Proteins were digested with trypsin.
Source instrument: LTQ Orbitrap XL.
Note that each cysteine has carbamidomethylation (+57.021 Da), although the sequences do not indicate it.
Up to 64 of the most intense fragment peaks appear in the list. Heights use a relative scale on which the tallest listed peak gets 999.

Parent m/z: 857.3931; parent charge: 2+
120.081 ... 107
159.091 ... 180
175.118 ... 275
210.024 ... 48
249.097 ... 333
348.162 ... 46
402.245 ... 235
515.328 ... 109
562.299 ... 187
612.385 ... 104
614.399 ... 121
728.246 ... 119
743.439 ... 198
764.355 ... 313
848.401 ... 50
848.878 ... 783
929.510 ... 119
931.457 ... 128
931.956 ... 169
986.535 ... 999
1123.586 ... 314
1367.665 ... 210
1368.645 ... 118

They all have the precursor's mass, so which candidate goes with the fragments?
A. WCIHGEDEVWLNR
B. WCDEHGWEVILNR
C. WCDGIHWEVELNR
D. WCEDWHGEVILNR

Best fit: B

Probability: 99%
Peaks accounted for: 986.535 [y8], 848.878 [prec-NH3++], 1123.586 [y9], 764.355 [y12++], 175.118 [y1], 402.245 [y3], 1367.665 [y11], 743.439 [y6], 562.299 [y9++], 159.091 [Imm-W], 614.399 [y5], 929.510 [y7], 728.246 [b5], 515.328 [y4], 848.401 [prec-H2O++]